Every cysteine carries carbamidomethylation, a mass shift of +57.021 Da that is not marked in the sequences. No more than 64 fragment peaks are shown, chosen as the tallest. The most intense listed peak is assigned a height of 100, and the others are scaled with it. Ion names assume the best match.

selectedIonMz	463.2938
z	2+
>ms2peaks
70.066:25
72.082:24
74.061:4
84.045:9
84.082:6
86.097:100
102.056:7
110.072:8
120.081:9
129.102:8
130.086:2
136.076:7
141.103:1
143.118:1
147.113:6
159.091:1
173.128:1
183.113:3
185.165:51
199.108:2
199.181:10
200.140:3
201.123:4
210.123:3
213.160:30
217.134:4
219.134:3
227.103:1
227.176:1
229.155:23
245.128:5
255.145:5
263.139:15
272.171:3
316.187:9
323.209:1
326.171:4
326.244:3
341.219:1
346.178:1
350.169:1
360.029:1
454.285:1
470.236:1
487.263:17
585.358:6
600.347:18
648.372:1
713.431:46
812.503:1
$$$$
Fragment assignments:
70.07 → immonium P
72.08 → immonium V
74.06 → immonium T
86.10 → immonium L/I
185.17 → a2
199.11 → int. TP
199.18 → int. LI-CO
213.16 → b2
227.18 → int. LI
255.15 → y2-NH3
272.17 → y2
326.24 → b3
341.22 → int. LIN
470.24 → y4-NH3
487.26 → y4
600.35 → y5
713.43 → y6
812.50 → y7
Best candidate: LVLINTPR
Posterior probability: 0.99
Competing matches: nothing close
Modified residues: none
Chemical formula: C42H76N12O11
Monoisotopic mass: 924.5757 Da
Matched intensity: 69%
Cleavages seen: 5 of 7
Protein: Putative hydroxypyruvate isomerase (Hyi, Q8R1F5)
Taxon: Mus musculus
Residues the ladder does not order: N5-T6, P7-R8

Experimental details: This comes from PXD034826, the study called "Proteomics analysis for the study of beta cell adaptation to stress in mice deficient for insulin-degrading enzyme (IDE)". Organism(s): Mus musculus. Conditions of this sample: strain: NOD; material: pancreatic islets. The digesting enzyme was trypsin. Run on timsTOF. Where isotope peaks gave a fragment's charge, it was converted to its singly charged m/z.